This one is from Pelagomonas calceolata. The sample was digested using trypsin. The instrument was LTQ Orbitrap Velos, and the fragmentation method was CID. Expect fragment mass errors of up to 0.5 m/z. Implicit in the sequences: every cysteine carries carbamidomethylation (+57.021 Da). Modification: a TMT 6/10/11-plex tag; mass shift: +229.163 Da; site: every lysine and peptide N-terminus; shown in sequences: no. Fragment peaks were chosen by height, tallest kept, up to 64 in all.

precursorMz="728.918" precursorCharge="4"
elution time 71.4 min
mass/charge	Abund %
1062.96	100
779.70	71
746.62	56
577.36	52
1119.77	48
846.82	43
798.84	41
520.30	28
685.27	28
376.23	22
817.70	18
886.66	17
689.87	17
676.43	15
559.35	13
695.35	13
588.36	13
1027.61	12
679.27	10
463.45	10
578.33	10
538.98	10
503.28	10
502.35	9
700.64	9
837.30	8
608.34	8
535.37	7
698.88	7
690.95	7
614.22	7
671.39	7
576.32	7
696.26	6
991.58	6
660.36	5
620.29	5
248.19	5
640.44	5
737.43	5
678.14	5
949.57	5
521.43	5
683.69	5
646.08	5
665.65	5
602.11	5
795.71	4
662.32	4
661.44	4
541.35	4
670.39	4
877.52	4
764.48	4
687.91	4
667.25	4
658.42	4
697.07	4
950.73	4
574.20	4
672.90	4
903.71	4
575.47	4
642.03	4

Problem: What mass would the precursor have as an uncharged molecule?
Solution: It is 2911.643 Da, since (m/z − 1.00728) × 4 gives that value.

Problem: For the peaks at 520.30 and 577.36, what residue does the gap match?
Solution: The two peaks differ by 57.06; this matches glycine (G), residue mass 57.02.

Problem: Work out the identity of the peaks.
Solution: 376.23 y1 +K; 463.45 y2 +S; 520.30 y3 +G; 577.36 y4 +G; 676.43 y5 +V; 698.88 y12²⁺; 764.48 b4; 877.52 b5 +L; 538.98 b8²⁺ +AGA; 588.36 b9²⁺ +V; 886.66 b14²⁺; 991.58 b16²⁺ +PL; 1062.96 b18²⁺ +AA; 502.35 y3-H2O; 559.35 y4-H2O; 658.42 y5-H2O; 689.87 y12-H2O²⁺; 503.28 y3-NH3 or b7²⁺; 521.43 y3+i; 578.33 y4+i

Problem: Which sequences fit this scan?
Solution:
1. ELEYLAGAVDEPVRPLAAIVGGSK 0.99

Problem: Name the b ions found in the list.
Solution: b4, b5, b8, b9, b14, b16 and b18.

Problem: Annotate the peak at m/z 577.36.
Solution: The identity of the m/z 577.36 peak is y4: the last 4 residues (GGSK), charge 1+.

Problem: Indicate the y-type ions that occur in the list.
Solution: y1, y2, y3, y4, y5 and y12.